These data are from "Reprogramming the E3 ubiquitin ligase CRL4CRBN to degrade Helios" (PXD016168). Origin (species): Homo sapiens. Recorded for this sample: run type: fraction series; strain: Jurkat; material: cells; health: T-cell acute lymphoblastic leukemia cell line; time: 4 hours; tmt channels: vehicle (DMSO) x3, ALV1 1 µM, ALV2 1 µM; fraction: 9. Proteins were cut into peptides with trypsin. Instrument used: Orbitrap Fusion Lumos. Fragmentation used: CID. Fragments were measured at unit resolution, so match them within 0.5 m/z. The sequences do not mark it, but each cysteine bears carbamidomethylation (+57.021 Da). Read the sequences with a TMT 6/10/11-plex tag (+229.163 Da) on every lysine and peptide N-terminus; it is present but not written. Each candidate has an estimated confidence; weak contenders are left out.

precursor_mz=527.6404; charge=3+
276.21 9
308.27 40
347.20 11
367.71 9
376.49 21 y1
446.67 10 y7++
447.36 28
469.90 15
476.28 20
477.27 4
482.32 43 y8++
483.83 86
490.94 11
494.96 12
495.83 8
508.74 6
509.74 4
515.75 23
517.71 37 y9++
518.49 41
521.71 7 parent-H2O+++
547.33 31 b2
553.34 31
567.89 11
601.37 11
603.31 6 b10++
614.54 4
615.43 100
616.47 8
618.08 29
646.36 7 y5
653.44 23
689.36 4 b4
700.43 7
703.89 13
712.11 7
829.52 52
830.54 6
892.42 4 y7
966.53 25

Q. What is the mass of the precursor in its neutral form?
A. First m/z − 1.00728, then × 3: 1579.899 Da.

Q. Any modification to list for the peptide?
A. No reportable modification.

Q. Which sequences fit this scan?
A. MWAAVFGGGVK
How sure: 0.85

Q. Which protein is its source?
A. DmX-like protein 2 (DMXL2, Q8TDJ6), residues 2380 to 2390.

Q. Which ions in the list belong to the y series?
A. y1, y5, y7, y8 and y9.